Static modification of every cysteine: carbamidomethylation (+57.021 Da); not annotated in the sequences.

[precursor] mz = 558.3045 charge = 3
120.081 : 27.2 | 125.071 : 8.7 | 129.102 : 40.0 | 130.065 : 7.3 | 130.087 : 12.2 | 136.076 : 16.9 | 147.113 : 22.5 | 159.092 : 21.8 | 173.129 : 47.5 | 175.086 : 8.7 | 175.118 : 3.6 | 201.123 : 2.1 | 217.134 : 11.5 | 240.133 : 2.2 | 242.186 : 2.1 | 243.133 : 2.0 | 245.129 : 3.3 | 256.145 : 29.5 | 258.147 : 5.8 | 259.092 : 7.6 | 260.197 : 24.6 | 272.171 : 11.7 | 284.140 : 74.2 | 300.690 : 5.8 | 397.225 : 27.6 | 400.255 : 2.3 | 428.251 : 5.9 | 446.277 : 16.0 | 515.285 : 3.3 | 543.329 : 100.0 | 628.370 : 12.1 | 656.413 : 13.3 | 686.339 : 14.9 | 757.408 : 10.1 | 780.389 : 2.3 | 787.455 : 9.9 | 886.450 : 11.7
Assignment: SLKEGLEEMLPWLK [0.99]
Mods: none | Calculated monoisotopic mass: 1671.8906 Da | Mass error: +0.7 ppm | Bonds covered: 10 of 13 | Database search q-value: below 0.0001 | Precursor neutral mass: 1671.892 Da | Order not fixed by the main ion series: S1-L2, K3-G5
Ion assignments:
120.081 : 27.2 ? | 125.071 : 8.7 ? | 129.102 : 40.0 y1-H2O | 130.065 : 7.3 ? | 130.087 : 12.2 y1-NH3 | 136.076 : 16.9 ? | 147.113 : 22.5 y1 | 159.092 : 21.8 W immonium | 173.129 : 47.5 a2 | 175.086 : 8.7 ? | 175.118 : 3.6 ? | 201.123 : 2.1 b2 | 217.134 : 11.5 ? | 240.133 : 2.2 ? | 242.186 : 2.1 y2-H2O | 243.133 : 2.0 LE internal | 245.129 : 3.3 ? | 256.145 : 29.5 PW-CO internal | 258.147 : 5.8 b5 2+ | 259.092 : 7.6 EE internal | 260.197 : 24.6 y2 | 272.171 : 11.7 y4 2+ | 284.140 : 74.2 PW internal | 300.690 : 5.8 ? | 397.225 : 27.6 LPW internal | 400.255 : 2.3 ? | 428.251 : 5.9 LKEG internal | 446.277 : 16.0 y3 | 515.285 : 3.3 b5 | 543.329 : 100.0 y4 | 628.370 : 12.1 b6 | 656.413 : 13.3 y5 | 686.339 : 14.9 ? | 757.408 : 10.1 b7 | 780.389 : 2.3 ? | 787.455 : 9.9 y6 | 886.450 : 11.7 b8

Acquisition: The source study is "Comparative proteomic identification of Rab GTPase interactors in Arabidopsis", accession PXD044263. In terms of species, the sample is from Arabidopsis thaliana. Conditions of this sample: strain: Col-0; material: roots; treatment: naphthyl acetic acid; dose: 5 µM; time: 3 days after treatment (17 days growth); medium: 0.3x Murashige and Skoog, 1% sucrose, liquid; extract: anti-GFP co-immunoprecipitation of crosslinked microsomes. Protease used: trypsin. Instrument: Q Exactive.